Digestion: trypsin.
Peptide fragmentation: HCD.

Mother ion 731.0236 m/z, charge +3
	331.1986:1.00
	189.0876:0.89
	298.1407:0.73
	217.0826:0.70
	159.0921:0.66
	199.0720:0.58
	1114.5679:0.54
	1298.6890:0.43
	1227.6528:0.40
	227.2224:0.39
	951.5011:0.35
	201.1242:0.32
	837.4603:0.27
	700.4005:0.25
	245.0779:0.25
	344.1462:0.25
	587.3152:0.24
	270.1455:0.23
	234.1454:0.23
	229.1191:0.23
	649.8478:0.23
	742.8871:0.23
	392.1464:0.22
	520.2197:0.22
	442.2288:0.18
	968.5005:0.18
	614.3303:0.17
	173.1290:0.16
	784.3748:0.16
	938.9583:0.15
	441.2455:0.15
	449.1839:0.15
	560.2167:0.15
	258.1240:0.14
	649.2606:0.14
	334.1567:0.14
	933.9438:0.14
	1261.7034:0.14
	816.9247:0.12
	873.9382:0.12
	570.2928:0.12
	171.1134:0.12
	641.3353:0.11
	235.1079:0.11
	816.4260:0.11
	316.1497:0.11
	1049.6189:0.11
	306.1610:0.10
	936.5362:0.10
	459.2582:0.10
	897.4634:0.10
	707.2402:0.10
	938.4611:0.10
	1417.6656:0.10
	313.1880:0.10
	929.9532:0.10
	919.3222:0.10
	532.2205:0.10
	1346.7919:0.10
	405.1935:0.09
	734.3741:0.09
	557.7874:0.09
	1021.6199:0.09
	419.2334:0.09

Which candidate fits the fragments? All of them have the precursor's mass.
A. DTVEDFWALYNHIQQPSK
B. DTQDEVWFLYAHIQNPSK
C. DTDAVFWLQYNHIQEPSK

Choice A, DTVEDFWALYNHIQQPSK.

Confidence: very high, 99%
Annotation:
- immonium W, 159.0921
- internal-TV-CO, 173.1290
- a2, 189.0876
- b2-H2O, 199.0720
- internal-TV, 201.1242
- b2, 217.0826
- internal-VE, 229.1191
- y2, 234.1454
- internal-ED, 245.0779
- internal-WA, 258.1240
- b3-H2O, 298.1407
- internal-FW-CO, 306.1610
- y3-H2O, 313.1880
- b3, 316.1497
- y3, 331.1986
- internal-FW, 334.1567
- internal-VED, 344.1462
- internal-EDF, 392.1464
- internal-FWA, 405.1935
- y7^2, 419.2334
- y4-H2O, 441.2455
- y4-NH3, 442.2288
- internal-DFW, 449.1839
- y4, 459.2582
- internal-DFWA, 520.2197
- y9^2, 557.7874
- b5, 560.2167
- y5-NH3, 570.2928
- y5, 587.3152
- y10^2, 614.3303
- y11-NH3^2, 641.3353
- y11^2, 649.8478
- y6, 700.4005
- y12-NH3^2, 734.3741
- y12^2, 742.8871
- y13^2, 816.4260
- y13^2 13C, 816.9247
- y7, 837.4603
- y14^2, 873.9382
- y15-NH3^2, 929.9532
- y15^2, 938.4611
- y15^2 13C, 938.9583
- y8, 951.5011
- y9, 1114.5679
- y10, 1227.6528
- y11, 1298.6890